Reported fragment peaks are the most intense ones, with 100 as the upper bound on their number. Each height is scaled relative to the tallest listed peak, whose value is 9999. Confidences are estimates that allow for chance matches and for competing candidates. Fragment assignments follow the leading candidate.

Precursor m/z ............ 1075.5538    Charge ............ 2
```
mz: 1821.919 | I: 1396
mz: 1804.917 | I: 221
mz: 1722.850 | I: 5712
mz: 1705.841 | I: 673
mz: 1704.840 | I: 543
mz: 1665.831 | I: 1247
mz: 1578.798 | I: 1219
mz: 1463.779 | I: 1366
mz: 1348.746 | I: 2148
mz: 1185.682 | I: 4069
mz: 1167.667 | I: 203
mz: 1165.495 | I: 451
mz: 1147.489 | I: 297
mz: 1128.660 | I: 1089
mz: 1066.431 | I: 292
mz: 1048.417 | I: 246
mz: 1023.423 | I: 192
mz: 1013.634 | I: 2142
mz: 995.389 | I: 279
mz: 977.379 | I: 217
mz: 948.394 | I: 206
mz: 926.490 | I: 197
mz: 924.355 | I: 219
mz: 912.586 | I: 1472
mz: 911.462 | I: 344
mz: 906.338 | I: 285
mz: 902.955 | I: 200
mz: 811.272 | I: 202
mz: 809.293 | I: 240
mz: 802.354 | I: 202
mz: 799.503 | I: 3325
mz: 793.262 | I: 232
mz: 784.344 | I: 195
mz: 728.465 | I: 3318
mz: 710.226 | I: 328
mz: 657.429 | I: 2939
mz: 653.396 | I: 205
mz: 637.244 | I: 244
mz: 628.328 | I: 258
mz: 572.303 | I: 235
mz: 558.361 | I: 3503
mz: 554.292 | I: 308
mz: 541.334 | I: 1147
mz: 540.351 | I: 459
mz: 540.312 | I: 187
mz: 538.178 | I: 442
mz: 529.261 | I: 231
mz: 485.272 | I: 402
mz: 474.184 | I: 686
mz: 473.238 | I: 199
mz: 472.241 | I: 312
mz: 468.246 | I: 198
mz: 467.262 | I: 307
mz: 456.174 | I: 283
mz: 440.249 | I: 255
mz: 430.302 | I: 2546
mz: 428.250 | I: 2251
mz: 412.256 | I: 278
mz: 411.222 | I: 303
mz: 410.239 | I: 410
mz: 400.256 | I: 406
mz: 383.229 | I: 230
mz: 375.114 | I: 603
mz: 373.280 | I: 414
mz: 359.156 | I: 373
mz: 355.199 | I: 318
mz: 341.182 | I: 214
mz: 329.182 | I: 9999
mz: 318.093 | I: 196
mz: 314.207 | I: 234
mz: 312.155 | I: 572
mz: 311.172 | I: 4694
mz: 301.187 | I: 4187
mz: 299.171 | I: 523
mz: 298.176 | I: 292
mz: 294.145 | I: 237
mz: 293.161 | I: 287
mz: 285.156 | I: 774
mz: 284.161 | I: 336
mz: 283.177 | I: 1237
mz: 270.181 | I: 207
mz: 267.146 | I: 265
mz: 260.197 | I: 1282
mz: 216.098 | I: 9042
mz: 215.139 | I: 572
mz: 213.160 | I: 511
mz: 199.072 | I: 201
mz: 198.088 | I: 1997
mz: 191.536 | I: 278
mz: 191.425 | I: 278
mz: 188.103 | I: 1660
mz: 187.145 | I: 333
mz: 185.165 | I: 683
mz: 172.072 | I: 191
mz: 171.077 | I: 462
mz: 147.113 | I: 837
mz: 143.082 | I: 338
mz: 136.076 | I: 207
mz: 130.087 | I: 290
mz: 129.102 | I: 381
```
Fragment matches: y1 +K 147.113; y2 +L 260.197; y3 +L 373.280; y4 +G 430.302; y5 +Q 558.361; y6 +V 657.429; y7 +A 728.465; y8 +A 799.503; y9 +L 912.586; y10 +T 1013.634; y11 +D 1128.660; y12 +G 1185.682; y13 +Y 1348.746; y14 +D 1463.779; y15 +D 1578.798; y16 +S 1665.831; y17 +G 1722.850; y18 +V 1821.919; y18++ 911.462; b2 +NT 216.098; b3 +L 329.182; b4 +V 428.250; b5 +G 485.272; b6 +S 572.303; b8 +DD 802.354; y1-H2O 129.102; y1-NH3 130.087; y5-NH3 541.334; y12-H2O 1167.667; y17-H2O 1704.840; y18-NH3++ 902.955; b2-H2O 198.088; b2-NH3 199.072; b3-H2O 311.172; b3-NH3 312.155; b4-H2O 410.239; b4-NH3 411.222; b5-H2O 467.262; b5-NH3 468.246; b6-H2O 554.292; b8-H2O 784.344; b9-NH3 948.394; a2 188.103; a3 301.187; a4 400.256; internal-AA 143.082; internal-LV-CO 185.165; internal-TL-CO 187.145; internal-LV 213.160; internal-TL 215.139; internal-LVG 270.181; internal-VQG 285.156; internal-AVQ 299.171; internal-TLV 314.207; internal-SDD 318.093; internal-VGSD 359.156; internal-GSDD 375.114; internal-QGLL 412.256; imm Y 136.076; y17-H2O isotope 1705.841
Best match: NTLVGSDDYGDTLAAVQGLLK
Probability: 99%
Modified residues: none | Monoisotopic mass: 2149.0903 Da | Error: +1.3 ppm | Intensity explained: 88% | Bond coverage: 19 of 20 | Precursor neutral mass: 2149.093 Da

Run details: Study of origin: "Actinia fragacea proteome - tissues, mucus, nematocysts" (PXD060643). This one is from Actinia fragacea. The sample: extract: SDT buffer protein extract, trypsin digest. Proteolysis was carried out with trypsin. The instrument in this experiment was Q Exactive HF; ions were fragmented by HCD.